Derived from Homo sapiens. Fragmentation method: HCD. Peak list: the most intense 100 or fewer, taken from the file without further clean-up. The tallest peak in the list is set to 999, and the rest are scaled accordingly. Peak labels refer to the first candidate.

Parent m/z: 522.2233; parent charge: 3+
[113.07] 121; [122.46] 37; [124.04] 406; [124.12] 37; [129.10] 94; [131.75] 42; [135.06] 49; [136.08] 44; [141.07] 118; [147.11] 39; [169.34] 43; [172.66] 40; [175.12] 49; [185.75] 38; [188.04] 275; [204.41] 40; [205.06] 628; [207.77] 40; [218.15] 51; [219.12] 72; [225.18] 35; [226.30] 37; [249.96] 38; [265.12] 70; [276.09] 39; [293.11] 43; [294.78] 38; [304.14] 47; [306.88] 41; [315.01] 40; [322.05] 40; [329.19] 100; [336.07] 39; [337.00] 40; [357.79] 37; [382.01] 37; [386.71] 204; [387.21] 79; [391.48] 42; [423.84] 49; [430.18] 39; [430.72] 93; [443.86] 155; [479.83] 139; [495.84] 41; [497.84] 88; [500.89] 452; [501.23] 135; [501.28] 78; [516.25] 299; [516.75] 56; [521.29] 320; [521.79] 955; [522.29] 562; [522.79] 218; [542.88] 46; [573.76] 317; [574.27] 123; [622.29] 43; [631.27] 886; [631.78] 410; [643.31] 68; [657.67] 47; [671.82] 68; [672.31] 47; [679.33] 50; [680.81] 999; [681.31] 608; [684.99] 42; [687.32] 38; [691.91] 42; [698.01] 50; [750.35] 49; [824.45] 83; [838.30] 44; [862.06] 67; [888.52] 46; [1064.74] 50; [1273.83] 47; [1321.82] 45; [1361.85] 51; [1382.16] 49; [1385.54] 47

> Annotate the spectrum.
175.12 y1 +R | 501.28 y5 | 329.19 y6++ +R | 386.71 y7++ +D | 516.25 y10++ +GSD | 573.76 y11++ +D | 631.27 y12++ +D | 680.81 y13++ +V | 205.06 b2 +GM(ox) | 304.14 b3 +V | 141.07 b2-CH4SO | 500.89 precursor-CH4SO+++ | 387.21 y7++ 13C | 501.23 precursor-CH4SO+++ 13C | 631.78 y12++ 13C | 681.31 y13++ 13C

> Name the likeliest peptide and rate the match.
GM(ox)VDDGSDDRPAGTR
Certainty: 90%
Could also be: none

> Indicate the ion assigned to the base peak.
The ion y13++ accounts for m/z 680.81: the last 13 residues (VDDGSDDRPAGTR), charge 2+.